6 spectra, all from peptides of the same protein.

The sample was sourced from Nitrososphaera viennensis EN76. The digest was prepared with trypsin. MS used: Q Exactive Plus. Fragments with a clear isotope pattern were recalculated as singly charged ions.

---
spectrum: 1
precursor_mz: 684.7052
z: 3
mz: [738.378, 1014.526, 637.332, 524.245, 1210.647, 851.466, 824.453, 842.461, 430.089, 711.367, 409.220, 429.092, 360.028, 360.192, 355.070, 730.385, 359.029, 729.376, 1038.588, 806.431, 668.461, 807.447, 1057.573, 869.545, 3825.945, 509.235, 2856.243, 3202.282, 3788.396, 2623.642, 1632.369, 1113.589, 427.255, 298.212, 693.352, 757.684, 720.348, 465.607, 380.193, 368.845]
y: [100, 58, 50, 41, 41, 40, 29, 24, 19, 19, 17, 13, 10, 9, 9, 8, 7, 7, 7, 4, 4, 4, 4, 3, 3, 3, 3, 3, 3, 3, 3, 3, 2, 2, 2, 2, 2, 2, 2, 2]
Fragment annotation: {"y6": 738.378, "y8": 1014.526, "y5": 637.332, "y4": 524.245, "y10": 1210.647, "y7": 851.466, "b9-18": 824.453, "b9": 842.461, "b8-18": 711.367, "y3": 409.220, "internal PVY": 360.192, "b8": 729.376, "b11": 1038.588, "y9": 1113.589, "b4": 427.255, "b3": 298.212}
Peptide call: ALLEGTGSIPVYITLDAYR
Confidence: 99%
Next best: none

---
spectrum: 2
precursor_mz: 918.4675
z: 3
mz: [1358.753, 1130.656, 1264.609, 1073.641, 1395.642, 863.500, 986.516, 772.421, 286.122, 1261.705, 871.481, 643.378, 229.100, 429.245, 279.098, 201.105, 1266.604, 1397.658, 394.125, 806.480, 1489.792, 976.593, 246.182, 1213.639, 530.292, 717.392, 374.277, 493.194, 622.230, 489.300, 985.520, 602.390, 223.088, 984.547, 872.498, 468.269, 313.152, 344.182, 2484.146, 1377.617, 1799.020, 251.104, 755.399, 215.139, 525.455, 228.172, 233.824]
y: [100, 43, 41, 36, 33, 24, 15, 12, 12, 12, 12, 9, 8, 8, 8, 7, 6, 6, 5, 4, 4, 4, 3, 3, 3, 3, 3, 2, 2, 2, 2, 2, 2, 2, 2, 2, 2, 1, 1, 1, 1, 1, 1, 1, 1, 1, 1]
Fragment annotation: {"y13": 1358.753, "y11": 1130.656, "b11": 1264.609, "y10": 1073.641, "b12": 1395.642, "y8": 863.500, "b9": 986.516, "b7": 772.421, "internal PMG": 286.122, "y12": 1261.705, "b8": 871.481, "b6": 643.378, "internal MP": 229.100, "b4": 429.245, "internal DY": 279.098, "internal MP-28": 201.105, "internal DYD": 394.125, "y7": 806.480, "y14": 1489.792, "y9": 976.593, "y2": 246.182, "b5": 530.292, "y3": 374.277, "internal VDYD": 493.194, "y4": 489.300, "y5": 602.390, "b3-17": 313.152, "internal TLE": 344.182, "internal DY-28": 251.104, "b7-17": 755.399, "internal TL": 215.139, "y2-18": 228.172}
Peptide call: KSNVTLEVDYDMPMGPLGGFLDKVK
Confidence: 99%
Next best: none

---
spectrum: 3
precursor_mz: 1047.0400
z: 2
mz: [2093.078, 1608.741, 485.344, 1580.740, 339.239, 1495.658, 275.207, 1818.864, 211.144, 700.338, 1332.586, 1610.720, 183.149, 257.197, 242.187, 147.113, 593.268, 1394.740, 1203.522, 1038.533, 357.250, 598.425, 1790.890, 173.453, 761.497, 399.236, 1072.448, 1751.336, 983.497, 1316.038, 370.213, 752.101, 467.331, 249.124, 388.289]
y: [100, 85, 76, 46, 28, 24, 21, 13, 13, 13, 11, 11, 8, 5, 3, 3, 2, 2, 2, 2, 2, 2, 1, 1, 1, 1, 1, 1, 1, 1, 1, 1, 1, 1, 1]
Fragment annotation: {"prec": 2093.078, "b12": 1608.741, "y4": 485.344, "a12": 1580.740, "internal PLK": 339.239, "b11": 1495.658, "y2": 275.207, "b14": 1818.864, "internal IP": 211.144, "b5": 700.338, "b10": 1332.586, "internal IP-28": 183.149, "y2-18": 257.197, "internal LK": 242.187, "y1": 147.113, "b9-18(2+)": 593.268, "prec-17(2+)": 1038.533, "y5": 598.425, "y6": 761.497, "b3": 399.236, "b8-18": 1072.448, "y4-18": 467.331, "y3": 388.289}
Peptide call: RLEWDC[+57.0215]ETIEYIPLKK
Confidence: 99%
Next best: none

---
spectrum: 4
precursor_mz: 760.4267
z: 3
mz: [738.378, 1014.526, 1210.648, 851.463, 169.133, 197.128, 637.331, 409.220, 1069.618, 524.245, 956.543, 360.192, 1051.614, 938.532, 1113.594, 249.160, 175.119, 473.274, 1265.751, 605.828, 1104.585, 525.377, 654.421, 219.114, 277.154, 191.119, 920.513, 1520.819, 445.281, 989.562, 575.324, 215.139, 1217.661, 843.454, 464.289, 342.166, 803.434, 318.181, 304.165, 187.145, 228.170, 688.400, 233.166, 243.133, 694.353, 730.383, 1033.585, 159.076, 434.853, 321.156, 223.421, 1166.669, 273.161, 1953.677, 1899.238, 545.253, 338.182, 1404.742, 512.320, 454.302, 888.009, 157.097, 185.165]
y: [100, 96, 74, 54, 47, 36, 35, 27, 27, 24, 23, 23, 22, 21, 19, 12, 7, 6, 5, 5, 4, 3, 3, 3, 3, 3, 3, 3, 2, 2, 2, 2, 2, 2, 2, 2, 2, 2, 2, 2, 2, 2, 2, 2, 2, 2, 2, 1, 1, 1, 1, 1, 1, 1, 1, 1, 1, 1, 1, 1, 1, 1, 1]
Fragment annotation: {"y6": 738.378, "y8": 1014.526, "y10": 1210.648, "y7": 851.463, "internal PV-28": 169.133, "internal PV": 197.128, "y5": 637.331, "y3": 409.220, "b11": 1069.618, "y4": 524.245, "b10": 956.543, "internal PVY": 360.192, "b11-18": 1051.614, "b10-18": 938.532, "y9": 1113.594, "internal YI-28": 249.160, "y1": 175.119, "internal IPVY": 473.274, "b13": 1265.751, "y10(2+)": 605.828, "b5": 525.377, "b6": 654.421, "internal YI": 277.154, "b12-17(2+)": 575.324, "internal IT": 215.139, "internal IT-28": 187.145, "b2": 228.170, "internal LE": 243.133, "internal GT": 159.076, "y2-17": 321.156, "b12": 1166.669, "y2": 338.182}
Peptide call: VKALLEGTGSIPVYITLDAYR
Confidence: 99%
Next best: none

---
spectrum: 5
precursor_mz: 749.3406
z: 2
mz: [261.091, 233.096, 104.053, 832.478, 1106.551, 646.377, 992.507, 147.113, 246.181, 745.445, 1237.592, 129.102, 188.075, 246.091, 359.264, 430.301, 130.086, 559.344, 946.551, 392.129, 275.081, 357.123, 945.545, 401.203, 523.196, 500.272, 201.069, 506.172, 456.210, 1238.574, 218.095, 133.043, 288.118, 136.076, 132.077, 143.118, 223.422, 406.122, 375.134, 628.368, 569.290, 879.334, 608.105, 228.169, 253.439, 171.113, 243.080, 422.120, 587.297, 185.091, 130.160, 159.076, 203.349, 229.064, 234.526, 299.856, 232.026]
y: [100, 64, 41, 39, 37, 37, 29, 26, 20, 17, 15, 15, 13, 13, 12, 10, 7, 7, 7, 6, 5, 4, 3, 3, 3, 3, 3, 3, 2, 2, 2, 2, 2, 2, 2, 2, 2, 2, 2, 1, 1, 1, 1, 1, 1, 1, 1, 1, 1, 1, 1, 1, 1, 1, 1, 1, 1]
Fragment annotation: {"b2": 261.091, "a2": 233.096, "Imm-M": 104.053, "y8": 832.478, "y10": 1106.551, "y6": 646.377, "y9": 992.507, "y1": 147.113, "y2": 246.181, "y7": 745.445, "y11": 1237.592, "y1-18": 129.102, "internal MN": 246.091, "y3": 359.264, "y4": 430.301, "y1-17": 130.086, "y5": 559.344, "b3": 392.129, "internal NC[+57.0215]": 275.081, "internal EMN-18": 357.123, "internal SEAI": 401.203, "b4": 506.172, "internal MN-28": 218.095, "Imm-C(cam)": 133.043, "internal SEA": 288.118, "internal MNC[+57.0215]": 406.122, "internal EMN": 375.134, "y6-18": 628.368, "y2-18": 228.169, "b2-18": 243.080}
Peptide call: MEMNC[+57.0215]SVSEAIVK
Confidence: 99%
Next best: none

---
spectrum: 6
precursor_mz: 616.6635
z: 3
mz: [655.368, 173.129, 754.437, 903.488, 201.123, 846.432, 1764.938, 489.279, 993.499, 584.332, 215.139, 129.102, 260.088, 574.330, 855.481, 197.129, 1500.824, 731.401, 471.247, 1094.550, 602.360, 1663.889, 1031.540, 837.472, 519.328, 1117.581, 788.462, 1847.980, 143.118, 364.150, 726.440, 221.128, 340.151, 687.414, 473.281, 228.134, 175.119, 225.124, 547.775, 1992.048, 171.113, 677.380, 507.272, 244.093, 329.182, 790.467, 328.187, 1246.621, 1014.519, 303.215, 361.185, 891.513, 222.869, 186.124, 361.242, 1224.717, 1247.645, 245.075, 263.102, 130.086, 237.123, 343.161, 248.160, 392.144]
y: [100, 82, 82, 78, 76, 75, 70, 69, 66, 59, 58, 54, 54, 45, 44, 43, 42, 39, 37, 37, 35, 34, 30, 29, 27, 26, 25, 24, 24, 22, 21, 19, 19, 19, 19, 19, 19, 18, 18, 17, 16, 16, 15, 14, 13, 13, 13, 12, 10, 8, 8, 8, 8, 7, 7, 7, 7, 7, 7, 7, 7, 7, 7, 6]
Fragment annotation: {"b5": 655.368, "b6": 754.437, "y7": 846.432, "y4": 489.279, "y8": 993.499, "b4": 584.332, "y1-18": 129.102, "b7": 855.481, "y6": 731.401, "b3": 471.247, "y9": 1094.550, "y5": 602.360, "b7-18": 837.472, "b9": 1117.581, "prec": 1847.980, "internal TFD": 364.150, "a6": 726.440, "y9(2+)": 547.775, "b5(2+)": 328.187, "b10": 1246.621, "y2": 303.215, "y1-17": 130.086, "internal FDE": 392.144}
Peptide call: RWQIAVTFDELGERK
Confidence: 99%
Next best: none

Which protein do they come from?
Putative polyketide cyclase/dehydrase (NVIE_027600, A0A060HUD3).

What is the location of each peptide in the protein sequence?
RLEWDCETIEYIPLKK (64-79), RWQIAVTFDELGERK (91-105), KSNVTLEVDYDMPMGPLGGFLDKVK (105-129), VKALLEGTGSIPVYITLDAYR (145-165), ALLEGTGSIPVYITLDAYR (147-165), MEMNCSVSEAIVK (172-184).

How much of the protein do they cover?
45% coverage, from 89 of 197 residues.